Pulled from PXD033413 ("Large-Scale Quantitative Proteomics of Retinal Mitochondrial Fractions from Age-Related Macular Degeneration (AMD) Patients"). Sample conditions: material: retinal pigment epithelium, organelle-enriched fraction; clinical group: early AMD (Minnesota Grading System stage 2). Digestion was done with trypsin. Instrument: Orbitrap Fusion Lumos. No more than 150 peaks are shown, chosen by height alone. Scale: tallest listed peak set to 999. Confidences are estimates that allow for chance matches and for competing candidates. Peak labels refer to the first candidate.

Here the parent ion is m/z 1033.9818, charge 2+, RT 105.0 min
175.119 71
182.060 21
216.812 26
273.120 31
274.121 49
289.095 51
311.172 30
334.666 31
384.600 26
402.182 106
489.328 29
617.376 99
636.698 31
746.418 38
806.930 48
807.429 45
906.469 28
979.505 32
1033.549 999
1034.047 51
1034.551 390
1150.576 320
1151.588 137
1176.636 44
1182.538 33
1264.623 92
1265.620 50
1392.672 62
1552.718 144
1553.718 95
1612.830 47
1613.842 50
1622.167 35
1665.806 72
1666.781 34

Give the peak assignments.
ion	m/z
y1 +R	175.119
y5	617.376
y6 +E	746.418
y7 +C[Carbamidomethyl]	906.469
y9 +PF	1150.576
y10 +N	1264.623
y11 +Q	1392.672
y12 +C[Carbamidomethyl]	1552.718
y13 +I	1665.806
b2 +LC[Carbamidomethyl]	274.121
b3 +Q	402.182
int. C[Carbamidomethyl]Q	289.095
y9 isotope	1151.588
y10 isotope	1265.620
y12 isotope	1553.718

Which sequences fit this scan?
LC[Carbamidomethyl]QIC[Carbamidomethyl]QNPFC[Carbamidomethyl]EPVFVR
Est. probability: 0.99
Close rivals: none

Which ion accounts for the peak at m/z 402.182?
Peak at m/z 402.182, assigned b3: the first 3 residues (LCQ), charge 1+.

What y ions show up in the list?
y1, y5, y6, y7, y9, y10, y11, y12 and y13.

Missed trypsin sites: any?
Zero.